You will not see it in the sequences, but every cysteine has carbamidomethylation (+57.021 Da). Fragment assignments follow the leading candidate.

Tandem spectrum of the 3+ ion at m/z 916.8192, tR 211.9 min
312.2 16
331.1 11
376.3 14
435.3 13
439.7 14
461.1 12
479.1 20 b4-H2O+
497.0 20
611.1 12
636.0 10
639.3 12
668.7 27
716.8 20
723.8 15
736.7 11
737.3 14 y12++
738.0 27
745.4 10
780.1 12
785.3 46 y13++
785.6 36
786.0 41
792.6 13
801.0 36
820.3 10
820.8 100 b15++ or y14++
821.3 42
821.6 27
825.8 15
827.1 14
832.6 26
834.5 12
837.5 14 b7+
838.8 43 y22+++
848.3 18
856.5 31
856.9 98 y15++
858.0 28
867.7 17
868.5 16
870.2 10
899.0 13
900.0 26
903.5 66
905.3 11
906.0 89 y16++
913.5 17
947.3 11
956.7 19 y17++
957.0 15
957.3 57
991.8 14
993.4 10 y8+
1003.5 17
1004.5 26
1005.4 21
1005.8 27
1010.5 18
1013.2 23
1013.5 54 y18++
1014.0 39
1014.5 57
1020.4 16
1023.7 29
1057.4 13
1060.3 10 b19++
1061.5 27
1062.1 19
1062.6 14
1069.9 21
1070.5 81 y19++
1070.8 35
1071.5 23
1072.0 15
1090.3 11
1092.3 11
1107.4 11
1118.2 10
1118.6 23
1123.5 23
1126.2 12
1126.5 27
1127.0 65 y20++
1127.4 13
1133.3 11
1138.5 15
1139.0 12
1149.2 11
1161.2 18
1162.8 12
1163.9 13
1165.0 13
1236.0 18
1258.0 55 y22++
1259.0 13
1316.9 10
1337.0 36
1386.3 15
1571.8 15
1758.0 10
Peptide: SFDFILNTVAAPHNLDDFTTLLKR [almost certain]
Formula: C126H194N32O37
Precursor mass error: +2.7 ppm
Share of listed intensity explained: 30%
Species: Escherichia coli
Precursor neutral mass: 2747.436 Da
Order not shown by the fragments: S1-F2, D3-F4, H13-D16, D17-T19, T20-R24

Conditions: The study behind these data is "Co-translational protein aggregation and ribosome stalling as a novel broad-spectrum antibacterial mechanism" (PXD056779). Origin (species): Escherichia coli. Conditions of this sample: material: cells. The protease used was trypsin. Mass spectrometer used: LTQ Orbitrap Elite. Low-resolution MS/MS; allow 0.5 m/z on fragment masses.